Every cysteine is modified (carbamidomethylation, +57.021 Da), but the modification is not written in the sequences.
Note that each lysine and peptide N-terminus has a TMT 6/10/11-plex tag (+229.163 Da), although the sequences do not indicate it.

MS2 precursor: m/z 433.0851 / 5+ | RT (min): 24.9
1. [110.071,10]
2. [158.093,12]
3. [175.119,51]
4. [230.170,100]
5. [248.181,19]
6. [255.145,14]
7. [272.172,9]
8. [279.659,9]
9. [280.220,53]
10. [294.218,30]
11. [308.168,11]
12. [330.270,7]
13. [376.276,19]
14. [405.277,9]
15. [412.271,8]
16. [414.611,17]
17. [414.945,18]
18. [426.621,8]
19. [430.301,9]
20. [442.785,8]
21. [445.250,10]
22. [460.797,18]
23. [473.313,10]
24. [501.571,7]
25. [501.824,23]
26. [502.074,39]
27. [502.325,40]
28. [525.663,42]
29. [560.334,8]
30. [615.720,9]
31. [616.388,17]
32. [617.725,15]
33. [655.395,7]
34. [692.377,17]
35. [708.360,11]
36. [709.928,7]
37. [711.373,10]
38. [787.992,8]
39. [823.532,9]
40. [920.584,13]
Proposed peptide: KPAEKPPPKPR (confidence 0.99)
Chemical formula: C89[13C]16H177N21[15N]4O22
Monoisotopic mass: 2160.3918 Da
Matched intensity: 50%
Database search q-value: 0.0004
From protein: Hepatoma-derived growth factor-related protein 2 (Hdgfl2, Q3UMU9)
Taxon: Mus musculus
Neutral mass: 2160.389 Da
Marked peaks: y1-NH3 (158.093) | y1 (175.119) | intact tag (230.170) | y2-NH3 (255.145) | y2 (272.172) | b1²⁺ (294.218) | y5²⁺ (412.271) | b5³⁺ (414.611) | b5³⁺+i (414.945) | y7³⁺ (426.621) | b4²⁺ (442.785) | y6²⁺ (460.797) | y10³⁺ (525.663) | int. PAEK (655.395) | y10²⁺ (787.992) | y5 (823.532) | y6 (920.584)

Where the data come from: Species listed for the study: Homo sapiens and Mus musculus. The sample: method: TMT isobaric labelling, high pH reversed-phase fractionation, nanoLC-MS/MS DDA; fraction: fraction 7. Proteins were cut into peptides with trypsin. Fragment ions were generated by HCD.